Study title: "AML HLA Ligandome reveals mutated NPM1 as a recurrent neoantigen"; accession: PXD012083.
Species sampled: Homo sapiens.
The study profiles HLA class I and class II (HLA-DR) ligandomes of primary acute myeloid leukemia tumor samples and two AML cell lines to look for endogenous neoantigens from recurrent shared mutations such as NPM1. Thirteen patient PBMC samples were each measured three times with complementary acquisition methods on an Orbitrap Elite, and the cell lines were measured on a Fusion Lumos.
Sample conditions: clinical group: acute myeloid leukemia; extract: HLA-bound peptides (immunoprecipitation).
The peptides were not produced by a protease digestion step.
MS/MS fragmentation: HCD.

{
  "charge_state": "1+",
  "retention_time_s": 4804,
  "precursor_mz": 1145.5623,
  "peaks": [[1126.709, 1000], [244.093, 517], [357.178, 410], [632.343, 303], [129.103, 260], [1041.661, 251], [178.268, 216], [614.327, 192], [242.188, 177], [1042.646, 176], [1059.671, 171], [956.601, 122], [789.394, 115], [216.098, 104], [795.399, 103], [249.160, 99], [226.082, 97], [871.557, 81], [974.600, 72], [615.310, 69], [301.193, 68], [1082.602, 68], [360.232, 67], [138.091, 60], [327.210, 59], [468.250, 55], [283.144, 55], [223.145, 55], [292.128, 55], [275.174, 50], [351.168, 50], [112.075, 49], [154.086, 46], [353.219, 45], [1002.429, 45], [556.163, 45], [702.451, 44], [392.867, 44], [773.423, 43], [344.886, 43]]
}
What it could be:
#1 NELKFYQGF, high
Modified residues: none
Formula: C55H76N12O15
Precursor mass error: -0.2 ppm
Backbone bonds with an ion: 4 of 8
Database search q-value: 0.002
From protein: DNA-dependent protein kinase catalytic subunit (PRKDC, P78527)
Protein positions: 1957-1965
Peaks accounted for:
- a2, 216.098
- b2, 244.093
- y3, 351.168
- b3, 357.178
- b4-NH3, 468.250
- b5-H2O, 614.327
- b5-NH3, 615.310
- b5, 632.343
- y6, 789.394
- b6, 795.399